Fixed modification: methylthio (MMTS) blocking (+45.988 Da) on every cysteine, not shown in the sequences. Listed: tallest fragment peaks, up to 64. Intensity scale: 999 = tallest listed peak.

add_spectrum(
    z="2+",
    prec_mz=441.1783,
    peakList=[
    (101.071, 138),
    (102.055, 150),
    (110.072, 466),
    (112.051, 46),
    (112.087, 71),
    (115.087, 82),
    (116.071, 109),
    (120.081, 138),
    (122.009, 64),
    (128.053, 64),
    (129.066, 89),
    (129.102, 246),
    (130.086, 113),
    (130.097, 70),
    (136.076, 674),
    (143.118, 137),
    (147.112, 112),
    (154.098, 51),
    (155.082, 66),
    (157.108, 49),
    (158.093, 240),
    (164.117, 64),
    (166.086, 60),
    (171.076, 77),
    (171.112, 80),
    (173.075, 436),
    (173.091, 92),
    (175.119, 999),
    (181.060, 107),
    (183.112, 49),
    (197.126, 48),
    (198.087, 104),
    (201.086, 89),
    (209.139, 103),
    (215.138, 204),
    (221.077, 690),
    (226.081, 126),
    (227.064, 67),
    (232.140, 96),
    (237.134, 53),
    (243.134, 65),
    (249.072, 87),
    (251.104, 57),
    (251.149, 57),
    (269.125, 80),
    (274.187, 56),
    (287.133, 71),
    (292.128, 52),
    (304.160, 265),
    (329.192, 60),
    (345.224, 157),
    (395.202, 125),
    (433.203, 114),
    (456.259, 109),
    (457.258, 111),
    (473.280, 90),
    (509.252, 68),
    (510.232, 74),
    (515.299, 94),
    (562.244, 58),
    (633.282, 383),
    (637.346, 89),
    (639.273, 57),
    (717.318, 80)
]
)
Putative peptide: CVAEEER (0.95)
Mass error: +0.2 ppm; Bond coverage: 5 of 6; From protein: Phosphoribosylformylglycinamidine synthase (PFAS, O15067); Position in protein: 1027-1033
Fragment annotation: 175.119 = y1, 221.077 = a2, 633.282 = y5, 304.160 = y2, 158.093 = y1-NH3, 102.055 = E immonium, 433.203 = y3, 249.072 = b2, 112.087 = R-NH3 immonium, 287.133 = y2-NH3, 122.009 = a1, 562.244 = y4, 157.108 = y1-H2O

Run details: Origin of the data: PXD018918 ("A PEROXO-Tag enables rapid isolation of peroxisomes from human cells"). The sample was taken from Homo sapiens. The study introduces a peroxisome-targeted 3XHA epitope tag (PEROXO-Tag) and an anti-HA immunoprecipitation workflow for rapid isolation of peroxisomes from HEK293T cells, characterised by proteomics. Experimental condition: strain: HEK293T; material: whole-cell lysate; extract: none (whole-cell digest); pool: Control-PEROXO and HA-PEROXO cells combined, high pH fractionated. The protease here was trypsin. The instrument in this experiment was Q Exactive HF-X.